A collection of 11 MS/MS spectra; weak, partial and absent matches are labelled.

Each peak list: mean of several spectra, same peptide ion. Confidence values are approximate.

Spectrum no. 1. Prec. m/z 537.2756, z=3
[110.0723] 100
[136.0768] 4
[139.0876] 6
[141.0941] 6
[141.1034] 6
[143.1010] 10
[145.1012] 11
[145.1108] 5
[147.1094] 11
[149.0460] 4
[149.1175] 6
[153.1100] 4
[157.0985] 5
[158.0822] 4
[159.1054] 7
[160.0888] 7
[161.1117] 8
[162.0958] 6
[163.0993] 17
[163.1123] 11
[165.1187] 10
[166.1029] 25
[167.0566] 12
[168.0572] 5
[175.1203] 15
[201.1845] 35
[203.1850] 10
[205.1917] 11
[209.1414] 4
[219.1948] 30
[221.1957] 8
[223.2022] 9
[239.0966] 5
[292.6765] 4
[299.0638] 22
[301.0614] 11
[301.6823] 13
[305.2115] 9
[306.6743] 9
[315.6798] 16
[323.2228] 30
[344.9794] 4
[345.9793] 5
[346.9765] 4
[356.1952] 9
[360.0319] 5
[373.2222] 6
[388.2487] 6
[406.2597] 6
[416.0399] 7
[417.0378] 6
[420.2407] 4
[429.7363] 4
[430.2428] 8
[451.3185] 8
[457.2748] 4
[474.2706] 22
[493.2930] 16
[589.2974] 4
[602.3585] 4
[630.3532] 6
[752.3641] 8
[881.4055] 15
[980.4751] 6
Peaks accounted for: immonium H 110.0723; immonium Y 136.0768; y1 175.1203; intact tag 305.2115; b3-H2O++ 306.6743; b3++ 315.6798; y3-NH3 356.1952; y3 373.2222; b1 406.2597; b5++ 429.7363; y4 474.2706; b2 493.2930; y5 589.2974; a3 602.3585; b3 630.3532; y6 752.3641; y7 881.4055; y8 980.4751
Top hit: (+304.21)-TSHVEYDTPTR - firm, 99%
Order taken from the database: P9-T10

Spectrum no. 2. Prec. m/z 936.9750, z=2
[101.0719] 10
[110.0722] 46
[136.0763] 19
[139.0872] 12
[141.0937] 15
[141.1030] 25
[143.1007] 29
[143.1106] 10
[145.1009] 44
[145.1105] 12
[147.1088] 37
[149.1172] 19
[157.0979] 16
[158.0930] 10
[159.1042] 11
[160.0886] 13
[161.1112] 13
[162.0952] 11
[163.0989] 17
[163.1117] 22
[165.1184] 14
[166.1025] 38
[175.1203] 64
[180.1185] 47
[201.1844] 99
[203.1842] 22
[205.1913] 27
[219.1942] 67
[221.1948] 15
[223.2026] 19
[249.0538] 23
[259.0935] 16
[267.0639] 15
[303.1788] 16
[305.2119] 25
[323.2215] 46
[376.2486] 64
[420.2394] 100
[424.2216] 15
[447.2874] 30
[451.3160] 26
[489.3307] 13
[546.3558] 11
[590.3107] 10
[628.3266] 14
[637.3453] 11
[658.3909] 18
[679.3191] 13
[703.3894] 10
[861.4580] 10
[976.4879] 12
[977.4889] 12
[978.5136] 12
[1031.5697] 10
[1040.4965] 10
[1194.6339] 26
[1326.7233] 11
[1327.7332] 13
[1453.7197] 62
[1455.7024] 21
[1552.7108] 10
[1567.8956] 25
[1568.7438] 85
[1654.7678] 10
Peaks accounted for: immonium Y 136.0763; y1-NH3 158.0930; y1 175.1203; intact tag 305.2119; b1 420.2394; y5 590.3107; b4 679.3191; y6 703.3894; y10 1031.5697; y11 1194.6339; y14 1453.7197; b13-NH3 1568.7438
Top hit: (+304.21)-N(+0.98)GSDYSAAVLAAC(+57.02)LR - good, 90%
From protein: Bifunctional aspartokinase/homoserine dehydrogenase 1 (thrA, P00561)
Order taken from the database: G2-D4, S6-V9, A11-L14

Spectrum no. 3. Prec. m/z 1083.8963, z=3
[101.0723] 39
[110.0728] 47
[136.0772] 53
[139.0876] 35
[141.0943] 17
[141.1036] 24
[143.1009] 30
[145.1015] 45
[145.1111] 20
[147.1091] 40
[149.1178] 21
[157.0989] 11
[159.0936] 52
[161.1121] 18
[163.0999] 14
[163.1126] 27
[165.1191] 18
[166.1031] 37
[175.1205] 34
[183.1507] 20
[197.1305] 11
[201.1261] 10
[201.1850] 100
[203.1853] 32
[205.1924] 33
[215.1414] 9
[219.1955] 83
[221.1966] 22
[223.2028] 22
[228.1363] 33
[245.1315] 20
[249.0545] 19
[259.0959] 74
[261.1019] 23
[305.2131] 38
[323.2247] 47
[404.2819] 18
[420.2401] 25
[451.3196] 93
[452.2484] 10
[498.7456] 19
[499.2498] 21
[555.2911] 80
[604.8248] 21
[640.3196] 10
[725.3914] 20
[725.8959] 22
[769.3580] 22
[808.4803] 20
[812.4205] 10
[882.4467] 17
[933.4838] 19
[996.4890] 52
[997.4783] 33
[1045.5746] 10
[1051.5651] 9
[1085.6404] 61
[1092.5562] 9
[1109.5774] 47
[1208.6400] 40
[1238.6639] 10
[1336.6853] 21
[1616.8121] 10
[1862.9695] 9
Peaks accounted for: immonium Q 101.0723; immonium Y 136.0772; immonium W 159.0936; intact tag 305.2131; y1 451.3196; b1 452.2484; b3 640.3196; b4 769.3580; y4 808.4803; b5 882.4467; y21+++ 933.4838; b6 996.4890; b6 isotope 997.4783; b7-CH4SO 1045.5746; y6 1051.5651; b7-NH3 1092.5562; b7 1109.5774; b8 1208.6400; b9 1336.6853; y10 1616.8121
Top hit: (+304.21)-M(+15.99)GMELNLVQLIAYTDWNETQQK(+304.21) - fair, 70% / (+304.21)-MGM(+15.99)ELNLVQLIAYTDWNETQQK(+304.21) - speculative, 30%
The peaks do not settle the modification site.
From protein: Glycerophosphodiester phosphodiesterase, periplasmic (glpQ, P09394)

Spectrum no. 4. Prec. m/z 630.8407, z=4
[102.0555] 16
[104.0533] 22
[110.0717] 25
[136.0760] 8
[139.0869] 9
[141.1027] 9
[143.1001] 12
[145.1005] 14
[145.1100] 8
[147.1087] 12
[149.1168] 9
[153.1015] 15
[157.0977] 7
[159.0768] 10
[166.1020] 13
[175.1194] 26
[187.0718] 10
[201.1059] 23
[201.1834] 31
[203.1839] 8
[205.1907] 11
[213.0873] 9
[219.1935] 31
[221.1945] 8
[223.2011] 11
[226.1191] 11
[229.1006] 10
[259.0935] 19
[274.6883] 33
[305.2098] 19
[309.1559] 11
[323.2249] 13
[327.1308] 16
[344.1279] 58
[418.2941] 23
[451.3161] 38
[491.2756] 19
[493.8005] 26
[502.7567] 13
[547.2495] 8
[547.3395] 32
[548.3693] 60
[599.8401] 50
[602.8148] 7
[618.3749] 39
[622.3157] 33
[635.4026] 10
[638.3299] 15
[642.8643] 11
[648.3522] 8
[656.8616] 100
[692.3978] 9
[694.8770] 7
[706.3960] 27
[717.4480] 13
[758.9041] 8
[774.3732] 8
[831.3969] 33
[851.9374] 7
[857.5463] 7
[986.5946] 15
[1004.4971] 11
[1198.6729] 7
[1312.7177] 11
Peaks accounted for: immonium E 102.0555; immonium M 104.0533; y2++ 274.6883; intact tag 305.2098; int PDN 327.1308; int PMD 344.1279; y1 451.3161; b6++ 493.8005; y2 548.3693; b8++ 599.8401; y3-NH3 618.3749; y3 635.4026; b9-NH3++ 648.3522; b9++ 656.8616; b10++ 706.3960; b5 857.5463; b6 986.5946; b8 1198.6729; b9 1312.7177
Top hit: (+304.21)-SRPIVEPDNVPMDMSPK(+304.21) - firm, 99%
From protein: UvrABC system protein B (uvrB, P0A8F8)
Order taken from the database: S1-V5, P7-D8, P11-M14

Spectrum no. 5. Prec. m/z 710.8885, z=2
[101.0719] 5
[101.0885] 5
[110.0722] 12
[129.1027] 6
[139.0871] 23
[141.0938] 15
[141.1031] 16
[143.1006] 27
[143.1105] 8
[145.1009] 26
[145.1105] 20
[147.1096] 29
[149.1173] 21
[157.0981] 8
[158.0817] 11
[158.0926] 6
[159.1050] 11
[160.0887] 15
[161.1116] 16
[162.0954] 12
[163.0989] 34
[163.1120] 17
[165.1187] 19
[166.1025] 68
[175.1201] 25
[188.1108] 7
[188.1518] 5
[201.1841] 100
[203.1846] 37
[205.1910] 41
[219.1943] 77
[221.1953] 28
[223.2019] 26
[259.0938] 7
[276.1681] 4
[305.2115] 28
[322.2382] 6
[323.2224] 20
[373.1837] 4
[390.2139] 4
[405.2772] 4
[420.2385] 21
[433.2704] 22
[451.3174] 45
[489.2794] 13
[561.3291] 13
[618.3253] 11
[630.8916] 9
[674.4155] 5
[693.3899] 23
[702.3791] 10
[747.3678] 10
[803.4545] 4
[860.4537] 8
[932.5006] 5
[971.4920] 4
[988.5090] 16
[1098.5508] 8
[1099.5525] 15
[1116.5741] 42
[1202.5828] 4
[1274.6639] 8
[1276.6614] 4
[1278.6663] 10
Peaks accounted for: immonium Q 101.0719; y1-NH3 158.0926; y1 175.1201; y2 276.1681; intact tag 305.2115; y3-NH3 373.1837; y3 390.2139; a1 405.2772; b1 433.2704; y4 489.2794; b2 561.3291; y5 618.3253; b3 674.4155; prec-NH3++ 702.3791; y6 747.3678; b4 803.4545; y7 860.4537; b5 932.5006; y8-NH3 971.4920; y8 988.5090
Top hit: (+304.21)-QQIEEVNTR - good, 90%
From protein: Nuclease SbcCD subunit C (sbcC, P13458)
Order taken from the database: none

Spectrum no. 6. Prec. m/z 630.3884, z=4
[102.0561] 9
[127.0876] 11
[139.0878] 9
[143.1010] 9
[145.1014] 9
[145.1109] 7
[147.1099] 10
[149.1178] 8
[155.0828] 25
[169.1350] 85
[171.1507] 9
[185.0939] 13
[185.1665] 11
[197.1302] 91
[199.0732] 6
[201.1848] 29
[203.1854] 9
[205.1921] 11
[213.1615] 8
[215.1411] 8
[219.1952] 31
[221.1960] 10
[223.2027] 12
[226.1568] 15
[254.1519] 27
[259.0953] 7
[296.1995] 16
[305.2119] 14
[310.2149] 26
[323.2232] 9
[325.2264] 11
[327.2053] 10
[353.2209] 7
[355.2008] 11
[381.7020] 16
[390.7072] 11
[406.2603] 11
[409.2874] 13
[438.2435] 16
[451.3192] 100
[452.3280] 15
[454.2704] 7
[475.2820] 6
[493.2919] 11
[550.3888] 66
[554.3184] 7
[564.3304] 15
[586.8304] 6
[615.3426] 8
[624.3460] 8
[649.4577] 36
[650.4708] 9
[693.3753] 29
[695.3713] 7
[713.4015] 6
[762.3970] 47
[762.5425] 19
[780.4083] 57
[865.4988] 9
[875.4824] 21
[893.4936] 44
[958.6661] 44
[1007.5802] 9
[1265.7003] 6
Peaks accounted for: immonium E 102.0561; int GP-CO 127.0876; int GP 155.0828; int PV-CO 169.1350; int VI-CO 185.1665; int PV 197.1302; int VI 213.1615; int LT 215.1411; int GPV 254.1519; int PVV 296.1995; intact tag 305.2119; int PVI 310.2149; int GPVV 353.2209; int TGPV 355.2008; b1 406.2603; int VPVI 409.2874; y1 451.3192; y1 isotope 452.3280; b2-H2O 475.2820; b2 493.2919; y2 550.3888; b3 564.3304; y3 649.4577; y3 isotope 650.4708; b4 693.3753; b5-H2O 762.3970; y4 762.5425; b5 780.4083; a6 865.4988; b6-H2O 875.4824; b6 893.4936; y6 958.6661; b10 1265.7003
Top hit: (+304.21)-TSAESILTTGPVVPVIVVK(+304.21) - firm, 99%
From protein: KHG/KDPG aldolase (eda, P0A955)
Order taken from the database: L7-G10, P11-V13, P14-V15

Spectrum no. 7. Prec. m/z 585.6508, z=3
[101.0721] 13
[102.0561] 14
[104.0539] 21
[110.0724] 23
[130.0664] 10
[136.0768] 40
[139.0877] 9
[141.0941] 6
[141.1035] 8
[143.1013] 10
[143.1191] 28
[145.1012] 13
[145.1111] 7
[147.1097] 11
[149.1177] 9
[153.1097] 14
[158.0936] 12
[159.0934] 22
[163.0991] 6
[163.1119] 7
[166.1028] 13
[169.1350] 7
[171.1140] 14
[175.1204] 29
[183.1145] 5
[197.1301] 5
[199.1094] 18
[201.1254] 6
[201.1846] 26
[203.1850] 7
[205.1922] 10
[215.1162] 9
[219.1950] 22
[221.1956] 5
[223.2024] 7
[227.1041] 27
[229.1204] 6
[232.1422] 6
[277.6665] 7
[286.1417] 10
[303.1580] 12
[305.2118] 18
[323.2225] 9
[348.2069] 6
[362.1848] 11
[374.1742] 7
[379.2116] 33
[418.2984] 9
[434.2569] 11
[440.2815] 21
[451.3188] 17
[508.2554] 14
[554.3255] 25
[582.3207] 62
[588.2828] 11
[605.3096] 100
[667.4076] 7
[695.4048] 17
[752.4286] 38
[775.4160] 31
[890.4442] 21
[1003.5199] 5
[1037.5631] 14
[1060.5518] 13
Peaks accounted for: immonium E 102.0561; immonium Y 136.0768; int LG-CO 143.1191; y1-NH3 158.0936; int LG 171.1140; y1 175.1204; int PE-CO 199.1094; int ID-CO 201.1254; y2-NH3 215.1162; int PE 227.1041; int ID 229.1204; y2 232.1422; int GID 286.1417; y5++ 303.1580; intact tag 305.2118; y3-NH3 362.1848; int PEF 374.1742; y3 379.2116; y4 508.2554; a2 554.3255; b2 582.3207; y5-NH3 588.2828; y5 605.3096; a3 667.4076; b3 695.4048; b4 752.4286; y7 775.4160; y8 890.4442; y9 1003.5199; b7 1037.5631; y10 1060.5518
Top hit: (+304.21)-NYLGIDGIPEFGR - firm, 99%
From protein: Aspartate aminotransferase (aspC, P00509)
Order taken from the database: N1-Y2

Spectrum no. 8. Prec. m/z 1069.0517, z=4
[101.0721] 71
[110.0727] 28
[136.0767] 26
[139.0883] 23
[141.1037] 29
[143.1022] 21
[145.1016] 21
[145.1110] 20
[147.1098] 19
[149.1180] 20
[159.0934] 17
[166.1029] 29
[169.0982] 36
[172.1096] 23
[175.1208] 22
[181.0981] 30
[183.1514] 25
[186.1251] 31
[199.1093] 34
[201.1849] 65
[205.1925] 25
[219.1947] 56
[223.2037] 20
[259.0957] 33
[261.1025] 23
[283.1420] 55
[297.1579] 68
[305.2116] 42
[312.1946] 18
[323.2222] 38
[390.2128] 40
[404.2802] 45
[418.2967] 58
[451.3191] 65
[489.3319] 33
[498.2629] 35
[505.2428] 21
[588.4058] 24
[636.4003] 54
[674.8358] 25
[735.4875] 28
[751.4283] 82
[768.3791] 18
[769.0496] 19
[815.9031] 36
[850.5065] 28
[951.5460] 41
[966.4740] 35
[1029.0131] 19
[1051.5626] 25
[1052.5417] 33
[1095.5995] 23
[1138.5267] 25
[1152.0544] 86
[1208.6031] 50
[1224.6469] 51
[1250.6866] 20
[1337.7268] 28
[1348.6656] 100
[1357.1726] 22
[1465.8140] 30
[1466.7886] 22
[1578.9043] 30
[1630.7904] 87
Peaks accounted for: immonium Q 101.0721; immonium H 110.0727; immonium Y 136.0767; immonium W 159.0934; int PAQ 297.1579; intact tag 305.2116; int PTL 312.1946; b1 418.2967; y1 451.3191; b2 489.3319; int PTLAD 498.2629; y3 636.4003; y4 751.4283; b16+++ 768.3791; y5 850.5065; y6 951.5460; b14++ 1029.0131; b16++ 1152.0544; b17++ 1208.6031; y9 1250.6866
Top hit: (+304.21)-LAWSYQTVHHDLWDMDLPAQPTLADITVN(+0.98)GQK(+304.21) - good, 90%
From protein: Quinoprotein glucose dehydrogenase (gcd, P15877)
Order taken from the database: W3-D14, M15-D16, P18-L23, A24-I26, G30-Q31

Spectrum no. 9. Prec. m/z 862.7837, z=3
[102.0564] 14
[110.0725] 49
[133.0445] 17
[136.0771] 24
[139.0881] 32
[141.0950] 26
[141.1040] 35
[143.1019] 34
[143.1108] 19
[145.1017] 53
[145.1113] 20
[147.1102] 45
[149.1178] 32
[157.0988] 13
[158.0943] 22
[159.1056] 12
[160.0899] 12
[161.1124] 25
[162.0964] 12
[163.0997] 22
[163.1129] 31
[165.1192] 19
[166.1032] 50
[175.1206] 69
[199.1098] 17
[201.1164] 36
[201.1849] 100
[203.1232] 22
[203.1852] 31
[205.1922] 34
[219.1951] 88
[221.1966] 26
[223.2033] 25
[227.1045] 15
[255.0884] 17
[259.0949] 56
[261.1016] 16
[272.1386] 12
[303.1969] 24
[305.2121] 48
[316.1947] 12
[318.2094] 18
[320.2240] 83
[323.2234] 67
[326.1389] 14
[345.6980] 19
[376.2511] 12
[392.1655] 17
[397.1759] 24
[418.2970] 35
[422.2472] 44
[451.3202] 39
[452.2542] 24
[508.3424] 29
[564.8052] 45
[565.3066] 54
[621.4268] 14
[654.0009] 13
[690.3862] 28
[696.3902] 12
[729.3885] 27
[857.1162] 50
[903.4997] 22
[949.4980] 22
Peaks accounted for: immonium E 102.0564; y1-NH3 158.0943; y1 175.1206; y3-NH3 272.1386; intact tag 305.2121; b3++ 345.6980; b5++ 452.2542; y9++ 564.8052; b7++ 565.3066; b3 690.3862; y6 696.3902; y12++ 729.3885; prec-NH3+++ 857.1162; b5 903.4997
Top hit: (+304.21)-RNDVNPEITDRFEFFIGGR - good, 90%
Order taken from the database: R1-D3, V4-N5, P6-E7, I8-D10, R11-E13, F14-G18

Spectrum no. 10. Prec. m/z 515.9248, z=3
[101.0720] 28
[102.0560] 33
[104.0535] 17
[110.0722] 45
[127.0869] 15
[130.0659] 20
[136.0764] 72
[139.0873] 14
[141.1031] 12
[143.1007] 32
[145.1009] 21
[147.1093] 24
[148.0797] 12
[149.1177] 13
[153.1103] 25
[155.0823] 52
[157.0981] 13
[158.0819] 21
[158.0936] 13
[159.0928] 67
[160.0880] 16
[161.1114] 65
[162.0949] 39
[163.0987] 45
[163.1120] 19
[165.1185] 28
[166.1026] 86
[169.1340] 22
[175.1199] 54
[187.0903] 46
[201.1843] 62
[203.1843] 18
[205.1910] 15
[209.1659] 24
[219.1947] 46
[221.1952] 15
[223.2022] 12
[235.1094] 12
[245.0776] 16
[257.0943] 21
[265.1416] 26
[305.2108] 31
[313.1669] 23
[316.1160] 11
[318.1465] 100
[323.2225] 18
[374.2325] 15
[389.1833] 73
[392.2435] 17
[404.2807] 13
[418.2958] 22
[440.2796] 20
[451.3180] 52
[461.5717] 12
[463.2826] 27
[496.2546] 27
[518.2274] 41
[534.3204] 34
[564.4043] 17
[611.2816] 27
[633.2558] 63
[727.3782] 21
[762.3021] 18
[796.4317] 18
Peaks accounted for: y1-NH3 158.0936; immonium W 159.0928; y1 175.1199; intact tag 305.2108; b1 392.2435; b2 463.2826; y4 496.2546; b3 534.3204; y5 611.2816
Top hit: (+304.21)-SAAASGWDFSSR - good, 90%
From protein: Periplasmic trehalase (treA, P13482)
Order taken from the database: A4-W7, F9-S11

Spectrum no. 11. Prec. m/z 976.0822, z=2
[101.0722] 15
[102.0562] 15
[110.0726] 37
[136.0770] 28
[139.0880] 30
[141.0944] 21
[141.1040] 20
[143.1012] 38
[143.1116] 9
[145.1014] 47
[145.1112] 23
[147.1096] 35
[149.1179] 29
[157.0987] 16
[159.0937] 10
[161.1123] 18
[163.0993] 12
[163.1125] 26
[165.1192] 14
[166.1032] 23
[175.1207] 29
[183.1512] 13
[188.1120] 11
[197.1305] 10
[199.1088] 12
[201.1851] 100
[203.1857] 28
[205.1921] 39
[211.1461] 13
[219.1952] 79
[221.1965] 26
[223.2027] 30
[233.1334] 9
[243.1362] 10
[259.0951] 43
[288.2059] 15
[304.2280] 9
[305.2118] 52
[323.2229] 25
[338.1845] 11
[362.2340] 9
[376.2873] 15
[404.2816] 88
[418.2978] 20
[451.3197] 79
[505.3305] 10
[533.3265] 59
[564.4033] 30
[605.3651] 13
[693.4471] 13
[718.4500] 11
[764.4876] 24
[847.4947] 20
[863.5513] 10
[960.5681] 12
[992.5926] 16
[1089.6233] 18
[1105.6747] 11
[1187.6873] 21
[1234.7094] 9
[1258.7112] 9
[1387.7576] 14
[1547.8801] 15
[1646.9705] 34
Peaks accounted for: immonium E 102.0562; intact tag 305.2118; a1 376.2873; b1 404.2816; y1 451.3197; a2 505.3305; b2 533.3265; y2 564.4033; y3 693.4471; y4 764.4876; y5 863.5513; y6 992.5926; y7 1105.6747; b8 1187.6873; y8 1234.7094; b9 1258.7112; b10 1387.7576; y11 1547.8801
Top hit: (+304.21)-VEALEIEVAELK(+304.21) - firm, 99%
From protein: UPF0502 protein YceH (yceH, P29217)
Order taken from the database: A3-L4

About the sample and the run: In terms of species, the sample is from Escherichia coli. Note that fragmentation was by HCD.